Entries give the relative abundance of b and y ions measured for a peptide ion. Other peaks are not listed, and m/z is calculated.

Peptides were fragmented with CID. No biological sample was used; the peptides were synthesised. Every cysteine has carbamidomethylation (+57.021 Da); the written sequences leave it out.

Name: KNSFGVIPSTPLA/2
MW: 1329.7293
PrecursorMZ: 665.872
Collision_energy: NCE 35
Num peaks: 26
203.139 1 y(2)
243.145 1 b(2)
300.192 15 y(3)
317.171 1 b(6)²⁺
330.177 1 b(3)
401.239 2 y(4)
422.240 1 b(8)²⁺
465.756 1 b(9)²⁺
477.246 1 b(4)
488.271 1 y(5)
516.280 1 b(10)²⁺
534.267 1 b(5)
564.806 3 b(11)²⁺
585.324 89 y(6)
621.348 18 b(12)²⁺
633.336 23 b(6)
698.408 23 y(7)
746.420 100 b(7)
797.477 1 y(8)
843.472 2 b(8)
854.498 1 y(9)
930.504 2 b(9)
1001.567 1 y(10)
1031.552 30 b(10)
1088.599 1 y(11)
1128.605 1 b(11)

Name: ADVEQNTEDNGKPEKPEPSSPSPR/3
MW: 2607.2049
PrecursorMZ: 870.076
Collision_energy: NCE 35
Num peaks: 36
286.140 7 b(3)
315.664 1 y(6)²⁺
415.182 6 b(4)
456.257 4 y(4)
541.285 17 y(10)²⁺
543.241 6 b(5)
543.289 6 y(5)
605.807 2 y(11)²⁺
630.321 2 y(6)
654.333 100 y(12)²⁺
657.284 5 b(6)
727.373 63 y(7)
746.891 13 y(14)²⁺
758.332 15 b(7)
803.913 47 y(15)²⁺
828.379 15 b(15)²⁺
856.416 21 y(8)
861.426 19 y(16)²⁺
941.427 3 b(17)²⁺
953.469 100 y(9)
989.953 4 b(18)²⁺
1002.401 14 b(9)
1033.469 53 b(19)²⁺
1033.493 53 y(19)²⁺
1076.985 3 b(20)²⁺
1081.564 8 y(10)
1097.522 35 y(20)²⁺
1116.444 2 b(10)
1173.465 11 b(11)
1210.606 3 y(11)
1211.578 14 y(22)²⁺
1269.091 2 y(23)²⁺
1301.560 19 b(12)
1307.659 14 y(12)
1527.656 7 b(14)
1655.751 4 b(15)

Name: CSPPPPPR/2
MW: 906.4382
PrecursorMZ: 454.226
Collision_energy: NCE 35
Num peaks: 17
175.119 1 y(1)
233.642 1 y(4)²⁺
248.070 7 b(2)
272.172 1 y(2)
282.169 1 y(5)²⁺
330.695 100 y(6)²⁺
345.123 2 b(3)
369.224 1 y(3)
374.211 1 y(7)²⁺
442.175 1 b(4)
466.277 3 y(4)
539.228 1 b(5)
563.330 5 y(5)
636.281 1 b(6)
660.383 15 y(6)
733.334 1 b(7)
747.415 1 y(7)

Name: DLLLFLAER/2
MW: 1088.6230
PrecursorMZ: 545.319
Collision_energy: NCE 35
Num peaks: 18
175.119 3 y(1)
229.118 25 b(2)
304.162 22 y(2)
318.179 1 y(5)²⁺
342.202 52 b(3)
374.721 1 y(6)²⁺
375.199 31 y(3)
431.263 11 y(7)²⁺
455.286 57 b(4)
488.283 35 y(4)
602.355 24 b(5)
635.351 100 y(5)
715.439 26 b(6)
748.435 64 y(6)
786.476 22 b(7)
861.519 31 y(7)
915.519 7 b(8)
974.603 1 y(8)

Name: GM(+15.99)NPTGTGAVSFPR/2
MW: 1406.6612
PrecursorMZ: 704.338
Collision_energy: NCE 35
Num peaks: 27
205.064 3 b(2)
272.172 37 y(2)
319.107 10 b(3)
416.160 3 b(4)
417.727 16 y(8)²⁺
419.240 48 y(3)
446.238 2 y(9)²⁺
506.272 38 y(4)
517.208 4 b(5)
545.288 19 y(11)²⁺
574.229 17 b(6)
602.309 64 y(12)²⁺
605.341 25 y(5)
675.277 10 b(7)
676.378 20 y(6)
732.298 4 b(8)
733.399 42 y(7)
803.335 19 b(9)
834.447 100 y(8)
891.468 15 y(9)
902.404 15 b(10)
989.436 85 b(11)
992.516 8 y(10)
1089.569 56 y(11)
1136.504 29 b(12)
1203.612 13 y(12)
1233.557 3 b(13)

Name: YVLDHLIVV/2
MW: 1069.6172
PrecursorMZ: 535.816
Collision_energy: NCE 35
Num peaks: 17
217.155 41 y(2)
263.139 5 b(2)
330.239 4 y(3)
348.208 2 y(6)²⁺
371.200 2 b(6)²⁺
376.223 2 b(3)
404.750 3 y(7)²⁺
427.742 18 b(7)²⁺
443.323 1 y(4)
477.276 100 b(8)²⁺
491.250 6 b(4)
628.309 3 b(5)
695.409 1 y(6)
741.393 1 b(6)
808.493 11 y(7)
854.477 100 b(7)
953.545 31 b(8)

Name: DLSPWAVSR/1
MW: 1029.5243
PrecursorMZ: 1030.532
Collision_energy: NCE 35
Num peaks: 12
316.150 1 b(3)
361.219 1 y(3)
413.203 1 b(4)
432.257 1 y(4)
599.282 1 b(5)
618.336 1 y(5)
670.320 3 b(6)
715.389 5 y(6)
769.388 2 b(7)
802.421 4 y(7)
856.420 1 b(8)
915.505 100 y(8)

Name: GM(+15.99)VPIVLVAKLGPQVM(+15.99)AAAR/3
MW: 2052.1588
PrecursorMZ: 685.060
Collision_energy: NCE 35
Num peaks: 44
205.064 3 b(2)
246.156 1 y(2)
268.136 1 y(5)²⁺
304.133 7 b(3)
317.193 1 y(3)
388.230 1 y(4)
401.185 1 b(4)
430.226 4 y(8)²⁺
458.737 2 y(9)²⁺
514.269 2 b(5)
515.279 1 y(10)²⁺
535.266 1 y(5)
569.357 1 b(11)²⁺
579.327 5 y(11)²⁺
613.338 5 b(6)
614.845 7 y(12)²⁺
634.334 1 y(6)
646.394 1 b(13)²⁺
664.379 12 y(13)²⁺
710.423 1 b(14)²⁺
720.921 13 y(14)²⁺
726.422 3 b(7)
762.393 1 y(7)
770.456 8 y(15)²⁺
825.490 3 b(8)
826.998 3 y(16)²⁺
833.475 1 b(16)²⁺
859.445 2 y(8)
868.994 1 b(17)²⁺
875.524 100 y(17)²⁺
896.527 3 b(9)
904.512 2 b(18)²⁺
916.467 1 y(9)
925.058 13 y(18)²⁺
998.576 1 y(19)²⁺
1024.622 1 b(10)
1029.551 1 y(10)
1137.706 1 b(11)
1157.646 1 y(11)
1194.728 1 b(12)
1291.781 1 b(13)
1327.751 1 y(13)
1419.839 1 b(14)
1539.904 1 y(15)

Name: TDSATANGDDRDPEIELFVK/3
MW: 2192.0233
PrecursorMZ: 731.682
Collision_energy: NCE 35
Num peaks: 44
217.082 5 b(2)
246.181 3 y(2)
253.670 1 y(4)²⁺
304.114 8 b(3)
318.192 2 y(5)²⁺
375.151 2 b(4)
393.250 4 y(3)
439.255 4 y(7)²⁺
476.199 5 b(5)
487.781 16 y(8)²⁺
506.334 4 y(4)
545.295 3 y(9)²⁺
547.236 6 b(6)
552.731 3 b(11)²⁺
610.245 9 b(12)²⁺
623.346 4 y(10)²⁺
635.376 6 y(5)
658.771 8 b(13)²⁺
661.279 27 b(7)
680.859 26 y(11)²⁺
718.300 12 b(8)
723.292 41 b(14)²⁺
738.372 1 y(12)²⁺
748.460 5 y(6)
766.883 14 y(13)²⁺
779.834 6 b(15)²⁺
823.905 14 y(14)²⁺
833.327 5 b(9)
844.356 2 b(16)²⁺
859.423 57 y(15)²⁺
877.503 14 y(7)
900.898 4 b(17)²⁺
909.947 74 y(16)²⁺
945.466 29 y(17)²⁺
948.354 4 b(10)
974.432 12 b(18)²⁺
974.556 12 y(8)
988.982 100 y(18)²⁺
1023.966 13 b(19)²⁺
1046.495 4 y(19)²⁺
1089.583 1 y(9)
1219.482 8 b(12)
1245.684 1 y(10)
1316.535 3 b(13)

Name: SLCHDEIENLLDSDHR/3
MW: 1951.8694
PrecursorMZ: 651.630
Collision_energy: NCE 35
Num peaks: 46
201.123 3 b(2)
214.106 1 y(3)²⁺
257.622 4 y(4)²⁺
312.178 34 y(2)
315.136 5 y(5)²⁺
361.154 2 b(3)
371.645 13 b(6)²⁺
371.678 13 y(6)²⁺
427.205 4 y(3)
428.187 9 b(7)²⁺
428.220 9 y(7)²⁺
485.241 11 y(8)²⁺
492.708 10 b(8)²⁺
498.213 3 b(4)
514.237 28 y(4)
549.730 42 b(9)²⁺
549.762 42 y(9)²⁺
606.272 55 b(10)²⁺
606.304 55 y(10)²⁺
613.240 8 b(5)
629.264 100 y(5)
662.814 3 b(11)²⁺
670.826 2 y(11)²⁺
720.327 6 b(12)²⁺
728.339 14 y(12)²⁺
742.282 86 b(6)
742.348 86 y(6)
763.843 3 b(13)²⁺
796.869 34 y(13)²⁺
821.357 3 b(14)²⁺
855.367 27 b(7)
855.432 27 y(7)
876.884 34 y(14)²⁺
889.886 16 b(15)²⁺
933.426 1 y(15)²⁺
969.475 9 y(8)
984.409 14 b(8)
1098.452 25 b(9)
1098.517 25 y(9)
1211.536 13 b(10)
1211.601 13 y(10)
1324.620 1 b(11)
1340.644 1 y(11)
1439.647 2 b(12)
1455.671 1 y(12)
1641.706 1 b(14)